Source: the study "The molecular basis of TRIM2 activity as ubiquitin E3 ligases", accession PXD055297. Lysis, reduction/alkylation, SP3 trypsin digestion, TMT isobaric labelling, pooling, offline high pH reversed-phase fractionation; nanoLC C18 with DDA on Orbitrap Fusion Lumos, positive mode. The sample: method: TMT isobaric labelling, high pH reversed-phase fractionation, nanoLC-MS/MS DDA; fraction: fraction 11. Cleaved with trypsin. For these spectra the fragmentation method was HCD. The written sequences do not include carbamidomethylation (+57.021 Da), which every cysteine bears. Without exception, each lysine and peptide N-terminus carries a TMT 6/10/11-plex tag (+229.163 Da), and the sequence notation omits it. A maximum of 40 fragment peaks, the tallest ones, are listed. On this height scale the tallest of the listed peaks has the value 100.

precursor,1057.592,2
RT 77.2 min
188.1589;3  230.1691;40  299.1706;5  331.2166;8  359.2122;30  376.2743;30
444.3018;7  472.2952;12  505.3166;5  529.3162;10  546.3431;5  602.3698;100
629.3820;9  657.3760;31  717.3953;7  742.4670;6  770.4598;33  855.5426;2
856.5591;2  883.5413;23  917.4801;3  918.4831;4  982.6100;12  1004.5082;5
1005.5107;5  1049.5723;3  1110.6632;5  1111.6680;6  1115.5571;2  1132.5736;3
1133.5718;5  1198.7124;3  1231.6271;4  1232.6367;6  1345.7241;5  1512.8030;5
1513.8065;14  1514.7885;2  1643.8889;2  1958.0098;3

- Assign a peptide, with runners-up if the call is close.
  #1 EIGQLIVQSAEDPEK, very high

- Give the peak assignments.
  230.1691 (intact tag) | 299.1706 (int. IGQ) | 331.2166 (a1) | 359.2122 (b1) | 376.2743 (y1) | 444.3018 (a2) | 472.2952 (b2) | 505.3166 (y2) | 529.3162 (b3) | 602.3698 (y3) | 629.3820 (a4) | 657.3760 (b4) | 717.3953 (y4) | 742.4670 (a5) | 770.4598 (b5) | 855.5426 (a6) | 883.5413 (b6) | 917.4801 (y6) | 918.4831 (y6+i) | 982.6100 (b7) | 1004.5082 (y7) | 1005.5107 (y7+i) | 1110.6632 (b8) | 1111.6680 (b8+i) | 1132.5736 (y8) | 1231.6271 (y9) | 1232.6367 (y9+i) | 1512.8030 (b12)

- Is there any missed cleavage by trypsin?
  No missed sites.

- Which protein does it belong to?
  DENN domain-containing protein 10 (Dennd10, Q9D8N2, Mus musculus), residues 278 to 292.

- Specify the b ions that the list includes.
  b1, b2, b3, b4, b5, b6, b7, b8 and b12.